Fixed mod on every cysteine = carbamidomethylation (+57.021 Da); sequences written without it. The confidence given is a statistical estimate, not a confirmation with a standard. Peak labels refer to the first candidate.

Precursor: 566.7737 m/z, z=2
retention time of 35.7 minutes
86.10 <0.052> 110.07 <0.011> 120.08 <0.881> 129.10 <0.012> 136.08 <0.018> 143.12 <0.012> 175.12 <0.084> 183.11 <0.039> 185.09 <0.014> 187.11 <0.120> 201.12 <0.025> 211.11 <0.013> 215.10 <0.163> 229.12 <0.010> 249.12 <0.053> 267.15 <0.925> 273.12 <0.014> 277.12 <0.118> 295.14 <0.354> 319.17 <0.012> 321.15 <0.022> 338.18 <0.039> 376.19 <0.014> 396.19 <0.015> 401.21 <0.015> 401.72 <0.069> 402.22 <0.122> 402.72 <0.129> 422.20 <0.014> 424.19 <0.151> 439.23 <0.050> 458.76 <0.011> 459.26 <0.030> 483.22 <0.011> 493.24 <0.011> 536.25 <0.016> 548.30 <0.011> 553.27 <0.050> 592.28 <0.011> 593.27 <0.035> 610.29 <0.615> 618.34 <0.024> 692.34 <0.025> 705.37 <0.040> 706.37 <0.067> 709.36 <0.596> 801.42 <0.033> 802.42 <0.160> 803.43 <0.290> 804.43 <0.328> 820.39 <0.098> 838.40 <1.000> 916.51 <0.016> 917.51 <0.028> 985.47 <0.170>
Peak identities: {"175.12": "y1+ +R", "338.18": "y2+ +Y", "439.23": "y3+ +T", "553.27": "y4+ +N", "610.29": "y5+ +G", "709.36": "y6+ +V", "838.40": "y7+ +E", "985.47": "y8+ +F", "493.24": "y8++", "295.14": "b2+ +FF", "424.19": "b3+ +E", "321.15": "y2-NH3+", "422.20": "y3-NH3+", "536.25": "y4-NH3+", "592.28": "y5-H2O+", "593.27": "y5-NH3+", "692.34": "y6-NH3+", "820.39": "y7-H2O+", "267.15": "a2+", "396.19": "a3+", "201.12": "EV-CO internal", "211.11": "EV-H2O internal", "229.12": "EV internal", "249.12": "FE-CO internal", "273.12": "GNT internal", "277.12": "FE internal", "376.19": "FEV internal", "120.08": "imm F", "136.08": "imm Y"}
Possible peptides:
#1 FFEVGNTYR, 0.99
Mods: none
Chemical formula: C53H73N13O15
Monoisotopic mass: 1131.5349 Da
Precursor mass error: -1.8 ppm
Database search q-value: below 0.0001
Protein's organism: Prevotella intermedia
Neutral mass: 1131.533 Da

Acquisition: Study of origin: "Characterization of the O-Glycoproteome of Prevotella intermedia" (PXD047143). The sample originates from Prevotella intermedia ATCC 25611 = DSM 20706. The sample: strain: ATCC 25611. The proteins had been digested by trypsin. Tandem mass spectra were obtained on Orbitrap Fusion Lumos.